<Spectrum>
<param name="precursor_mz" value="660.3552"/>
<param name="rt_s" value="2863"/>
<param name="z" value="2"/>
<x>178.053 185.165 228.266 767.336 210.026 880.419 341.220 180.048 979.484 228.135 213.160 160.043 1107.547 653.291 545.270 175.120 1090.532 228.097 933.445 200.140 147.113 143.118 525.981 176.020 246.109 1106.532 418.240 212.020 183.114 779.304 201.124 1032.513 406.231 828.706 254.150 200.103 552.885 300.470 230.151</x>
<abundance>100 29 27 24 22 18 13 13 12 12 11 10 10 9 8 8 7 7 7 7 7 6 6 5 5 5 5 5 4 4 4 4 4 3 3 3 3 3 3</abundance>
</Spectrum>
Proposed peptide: LVQVINSC(+57.02)TGTK (very strong)
Modified residues: carbamidomethylation on C8 | Calculated monoisotopic mass: 1318.6915 Da | Cleavages seen: 7 of 11 | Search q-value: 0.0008 | Measured neutral mass: 1318.696 Da | Order not shown by the fragments: L1-V2, S7-C8, T9-T11
Interpreted peaks: 147.113 = y1 | 185.165 = a2 | 213.160 = b2 | 230.151 = y2-H2O | 341.220 = b3 | 406.231 = y4 | 545.270 = y10-H2O^2+ | 653.291 = y6 | 767.336 = y7 | 880.419 = y8 | 979.484 = y9 | 1090.532 = y10-NH3 | 1107.547 = y10

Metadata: The sample under study is from Temnothorax nylanderi. Enzyme: trypsin. Instrument: Q Exactive HF; fragmentation: HCD.